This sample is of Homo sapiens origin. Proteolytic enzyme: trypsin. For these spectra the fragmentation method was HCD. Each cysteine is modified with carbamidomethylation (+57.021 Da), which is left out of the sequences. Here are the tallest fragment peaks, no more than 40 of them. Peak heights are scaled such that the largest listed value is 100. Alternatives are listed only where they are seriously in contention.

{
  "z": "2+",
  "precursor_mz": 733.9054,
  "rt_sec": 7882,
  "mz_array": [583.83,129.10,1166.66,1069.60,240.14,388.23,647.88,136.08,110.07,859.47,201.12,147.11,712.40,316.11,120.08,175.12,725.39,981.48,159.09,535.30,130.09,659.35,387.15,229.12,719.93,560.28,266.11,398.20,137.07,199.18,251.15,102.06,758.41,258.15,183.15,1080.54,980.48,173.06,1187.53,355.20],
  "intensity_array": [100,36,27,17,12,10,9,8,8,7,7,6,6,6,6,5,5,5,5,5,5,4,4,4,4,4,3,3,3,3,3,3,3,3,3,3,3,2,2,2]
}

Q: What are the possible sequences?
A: (+43.01)-EKPPITVVGDVGGR (very strong)

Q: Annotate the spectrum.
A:
583.83: y12^2+
1166.66: y12
1069.60: y11
388.23: y4
647.88: y13^2+
859.47: y9
201.12: internal-TV
175.12: y1
725.39: precursor-NH3^2+
535.30: y11^2+
659.35: y7
560.28: y6
398.20: b3
102.06: imm(E)
758.41: y8
173.06: b1